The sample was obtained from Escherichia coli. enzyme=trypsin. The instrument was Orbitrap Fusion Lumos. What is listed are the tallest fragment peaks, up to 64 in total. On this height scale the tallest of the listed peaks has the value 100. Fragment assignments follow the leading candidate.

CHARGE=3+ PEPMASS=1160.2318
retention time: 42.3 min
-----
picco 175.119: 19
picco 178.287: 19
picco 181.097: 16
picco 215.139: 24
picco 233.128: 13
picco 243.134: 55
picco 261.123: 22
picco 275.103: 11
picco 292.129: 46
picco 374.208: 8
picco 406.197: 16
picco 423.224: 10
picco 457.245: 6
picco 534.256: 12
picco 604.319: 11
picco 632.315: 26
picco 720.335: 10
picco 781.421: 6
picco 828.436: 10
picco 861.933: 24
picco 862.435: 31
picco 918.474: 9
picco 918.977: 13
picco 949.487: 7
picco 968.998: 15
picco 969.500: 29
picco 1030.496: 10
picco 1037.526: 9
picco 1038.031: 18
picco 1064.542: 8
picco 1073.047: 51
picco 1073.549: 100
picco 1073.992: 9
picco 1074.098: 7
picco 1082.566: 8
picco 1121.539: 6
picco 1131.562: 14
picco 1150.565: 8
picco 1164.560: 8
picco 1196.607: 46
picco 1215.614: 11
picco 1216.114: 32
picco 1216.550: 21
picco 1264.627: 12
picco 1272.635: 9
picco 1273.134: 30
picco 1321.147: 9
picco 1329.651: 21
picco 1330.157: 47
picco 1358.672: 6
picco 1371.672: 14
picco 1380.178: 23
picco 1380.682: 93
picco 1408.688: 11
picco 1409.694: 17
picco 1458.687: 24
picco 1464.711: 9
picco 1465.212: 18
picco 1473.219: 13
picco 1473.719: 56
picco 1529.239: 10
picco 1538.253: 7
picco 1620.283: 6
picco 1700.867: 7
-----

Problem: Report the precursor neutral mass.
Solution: 3477.674 Da, obtained as 3 × (m/z − 1.00728).

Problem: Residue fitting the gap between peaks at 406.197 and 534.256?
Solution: Gap of 128.059 observed, consistent with residue mass 128.059 for glutamine (Q).

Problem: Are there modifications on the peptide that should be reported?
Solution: None.

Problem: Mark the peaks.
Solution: [(1073.549, "y20^2+ iso1"), (243.134, "b2"), (1073.047, "y20^2+"), (1330.157, "y25^2+ iso1"), (1196.607, "y11"), (862.435, "y16^2+ iso1"), (969.500, "y18^2+ iso1"), (861.933, "y16^2+"), (215.139, "a2"), (1380.178, "y26^2+"), (1329.651, "y25^2+"), (175.119, "y1"), (1465.212, "y27-17^2+ iso1"), (1038.031, "y19^2+ iso1"), (1409.694, "y13 iso1"), (406.197, "b3"), (968.998, "y18^2+"), (1371.672, "y26-17^2+"), (1473.219, "y27^2+"), (918.977, "y17^2+ iso1"), (534.256, "b4"), (1408.688, "y13"), (1215.614, "y23^2+"), (720.335, "b5"), (918.474, "y17^2+"), (1321.147, "y25-17^2+"), (1037.526, "y19^2+"), (1464.711, "y27-17^2+"), (1272.635, "y24^2+"), (1150.565, "y22-17^2+"), (1082.566, "y10"), (781.421, "y7")]

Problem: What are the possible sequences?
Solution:
1. LEYQWTNNIGDAHTIGTRPDNGMLSLGVSYR	99%

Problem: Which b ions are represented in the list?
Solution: b2, b3, b4 and b5.

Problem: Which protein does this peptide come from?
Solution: Outer membrane protein A (ompA, P0A911), residues 160 to 190.

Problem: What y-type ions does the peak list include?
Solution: y1, y7, y10, y11, y13, y16, y17, y18, y19, y20, y23, y24, y25, y26 and y27.

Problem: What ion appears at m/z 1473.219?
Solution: At m/z 1473.219: y27^2+, corresponding to the last 27 residues (WTNNIGDAHTIGTRPDNGMLSLGVSYR), charge 2+.